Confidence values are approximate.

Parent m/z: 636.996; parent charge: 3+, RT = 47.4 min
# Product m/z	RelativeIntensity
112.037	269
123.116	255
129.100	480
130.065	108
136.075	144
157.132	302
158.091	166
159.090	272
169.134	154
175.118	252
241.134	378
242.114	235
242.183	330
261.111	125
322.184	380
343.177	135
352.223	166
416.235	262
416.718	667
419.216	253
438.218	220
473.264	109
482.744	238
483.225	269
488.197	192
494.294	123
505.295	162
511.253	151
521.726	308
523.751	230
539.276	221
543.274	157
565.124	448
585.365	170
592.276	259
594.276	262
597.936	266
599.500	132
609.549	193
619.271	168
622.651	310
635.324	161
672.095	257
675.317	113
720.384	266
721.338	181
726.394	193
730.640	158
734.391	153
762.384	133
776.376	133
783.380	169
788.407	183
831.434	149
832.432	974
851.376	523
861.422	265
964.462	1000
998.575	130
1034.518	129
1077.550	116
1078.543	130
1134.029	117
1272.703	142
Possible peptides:
  RGFQEAFQLQLC[Carbamidomethyl]QKR, 0.30
  LAMQEFMILPVGAANFR via the M+1 peak, 0.20
Different peptides fit this precursor.
Observed mass: 1907.966 Da
Peak annotations for the leading candidate: 175.118 y1+ +R; 832.432 y6+; 416.718 y6++; 473.264 y7++ +L; 964.462 b8+; 482.744 b8++; 1077.550 b9+ +L; 539.276 b9++; 158.091 y1-NH3+

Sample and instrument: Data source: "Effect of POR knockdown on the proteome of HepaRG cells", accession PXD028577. Sampled organism(s): Homo sapiens. Conditions of this sample: strain: HepaRG; material: differentiated HepaRG cells. The proteins underwent trypsin digestion. Spectra were acquired on 6550 iFunnel Q-TOF LC/MS.